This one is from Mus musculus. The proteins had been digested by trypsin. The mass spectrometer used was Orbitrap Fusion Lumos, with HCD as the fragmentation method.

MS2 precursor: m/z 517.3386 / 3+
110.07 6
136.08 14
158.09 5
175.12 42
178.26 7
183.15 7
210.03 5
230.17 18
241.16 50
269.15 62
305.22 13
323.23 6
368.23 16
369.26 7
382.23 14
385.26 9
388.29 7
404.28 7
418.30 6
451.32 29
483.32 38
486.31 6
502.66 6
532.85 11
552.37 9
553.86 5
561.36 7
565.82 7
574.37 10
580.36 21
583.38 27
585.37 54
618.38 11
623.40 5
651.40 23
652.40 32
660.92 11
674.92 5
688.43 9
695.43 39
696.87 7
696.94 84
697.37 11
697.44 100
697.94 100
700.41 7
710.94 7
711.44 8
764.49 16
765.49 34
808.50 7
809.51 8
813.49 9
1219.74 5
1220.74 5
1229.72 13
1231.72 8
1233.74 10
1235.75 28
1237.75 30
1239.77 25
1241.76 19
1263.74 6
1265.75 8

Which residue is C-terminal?
It is arginine (R).

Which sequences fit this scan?
[TMTpro]-K[TMTpro]LDVTPIR (99%)

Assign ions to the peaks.
y1-NH3	158.09
y1	175.12
tag ion	305.22
y3-NH3	368.23
b1(2+)	369.26
y3	385.26
b3(2+)	483.32
y4	486.31
b4(2+)	532.85
b5-H2O(2+)	574.37
b5(2+)	583.38
y5	585.37
y6	700.41
y7	813.49